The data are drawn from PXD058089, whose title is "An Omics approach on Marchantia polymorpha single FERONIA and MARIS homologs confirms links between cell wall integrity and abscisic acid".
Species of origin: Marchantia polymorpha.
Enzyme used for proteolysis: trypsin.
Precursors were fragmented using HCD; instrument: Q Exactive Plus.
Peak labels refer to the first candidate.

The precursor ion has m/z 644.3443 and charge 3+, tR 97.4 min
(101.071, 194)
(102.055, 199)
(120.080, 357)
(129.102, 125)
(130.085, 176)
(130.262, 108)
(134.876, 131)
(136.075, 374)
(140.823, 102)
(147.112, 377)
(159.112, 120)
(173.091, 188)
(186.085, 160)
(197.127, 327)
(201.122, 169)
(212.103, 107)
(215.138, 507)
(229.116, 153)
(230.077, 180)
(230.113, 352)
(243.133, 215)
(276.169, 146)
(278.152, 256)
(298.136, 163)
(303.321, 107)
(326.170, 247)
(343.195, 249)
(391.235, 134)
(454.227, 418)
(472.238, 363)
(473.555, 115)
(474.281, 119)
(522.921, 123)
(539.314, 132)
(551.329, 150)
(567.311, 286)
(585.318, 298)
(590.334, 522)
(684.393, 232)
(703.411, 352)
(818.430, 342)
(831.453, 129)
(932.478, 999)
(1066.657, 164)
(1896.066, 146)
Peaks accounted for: imm. Q (101.071), a1 (102.055), y1-H2O (129.102), y1-NH3 (130.085), y1 (147.112), internal VE-CO (201.122), internal TQ-H2O (212.103), a2 (215.138), internal VE (229.116), internal ND (230.077), internal TQ (230.113), b2 (243.133), y2 (278.152), b3-H2O (326.170), internal ITQ (343.195), y3 (391.235), b4-H2O (454.227), b4 (472.238), b5-H2O (567.311), b5 (585.318), y5 (590.334), b6 (684.393), y6 (703.411), y7 (818.430), y8 (932.478)
Proposed peptides:
#1 EITQIVESVNDLAQIMK | 0.99
Modifications: none
Formula: C83H143N21O29S
Calculated monoisotopic mass: 1930.0081 Da
Intensity explained: 69%
Bond coverage: 11 of 16
Protein's organism: Marchantia polymorpha
Measured neutral mass: 1930.011 Da